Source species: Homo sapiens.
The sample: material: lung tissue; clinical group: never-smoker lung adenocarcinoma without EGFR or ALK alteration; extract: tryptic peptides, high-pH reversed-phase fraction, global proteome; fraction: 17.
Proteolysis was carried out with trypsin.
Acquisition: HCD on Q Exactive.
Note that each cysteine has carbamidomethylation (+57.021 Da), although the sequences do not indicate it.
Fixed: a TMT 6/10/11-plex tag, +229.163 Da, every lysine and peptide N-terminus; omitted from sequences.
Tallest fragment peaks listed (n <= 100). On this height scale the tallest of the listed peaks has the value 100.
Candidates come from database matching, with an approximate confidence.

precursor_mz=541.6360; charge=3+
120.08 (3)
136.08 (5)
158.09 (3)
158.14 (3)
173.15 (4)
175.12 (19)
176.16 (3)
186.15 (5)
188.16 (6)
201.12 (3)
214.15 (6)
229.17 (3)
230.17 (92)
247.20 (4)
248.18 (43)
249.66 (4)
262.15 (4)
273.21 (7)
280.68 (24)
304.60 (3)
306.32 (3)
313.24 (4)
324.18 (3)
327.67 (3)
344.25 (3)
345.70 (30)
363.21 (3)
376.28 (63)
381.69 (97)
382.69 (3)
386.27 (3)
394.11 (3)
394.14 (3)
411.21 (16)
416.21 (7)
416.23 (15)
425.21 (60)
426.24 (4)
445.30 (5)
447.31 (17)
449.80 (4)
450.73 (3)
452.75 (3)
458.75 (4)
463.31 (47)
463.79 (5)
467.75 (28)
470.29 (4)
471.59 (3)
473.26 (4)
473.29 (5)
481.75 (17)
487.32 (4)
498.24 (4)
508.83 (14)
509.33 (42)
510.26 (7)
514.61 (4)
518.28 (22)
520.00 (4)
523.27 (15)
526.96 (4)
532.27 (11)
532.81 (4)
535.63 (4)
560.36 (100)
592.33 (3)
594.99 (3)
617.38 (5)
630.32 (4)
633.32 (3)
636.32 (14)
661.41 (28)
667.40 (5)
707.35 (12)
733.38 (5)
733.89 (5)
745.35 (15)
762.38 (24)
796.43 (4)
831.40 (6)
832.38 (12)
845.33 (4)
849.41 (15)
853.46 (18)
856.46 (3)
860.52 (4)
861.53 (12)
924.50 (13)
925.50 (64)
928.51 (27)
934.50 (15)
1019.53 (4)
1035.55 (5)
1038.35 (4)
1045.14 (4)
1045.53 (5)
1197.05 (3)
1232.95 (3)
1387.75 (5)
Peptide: RTCDSITPSK (0.99)
Monoisotopic mass: 1621.8863 Da | Precursor error: -0.1 ppm | Bond coverage: 9 of 9 | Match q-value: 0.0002 | From protein: Nucleolar protein 8 (NOL8, Q76FK4) | Location: 257-266 | Species: Homo sapiens | Stretches of unproven order: none
Annotated peaks: y1 376.28; y2 463.31; y3 560.36; y3(2+) 280.68; y4 661.41; y6 861.53; b1 386.27; b2 487.32; b3(2+) 324.18; b4 762.38; b4(2+) 381.69; b5 849.41; b5(2+) 425.21; b6(2+) 481.75; b7(2+) 532.27; y2-18 445.30; b2-17 470.29; b3-17 630.32; b4-17 745.35; b5-18 831.40; b5-17 832.38; b5-18(2+) 416.21; b7-18 1045.53; b7-18(2+) 523.27; p-18(3+) 535.63; int SI 201.12; whole tag 230.17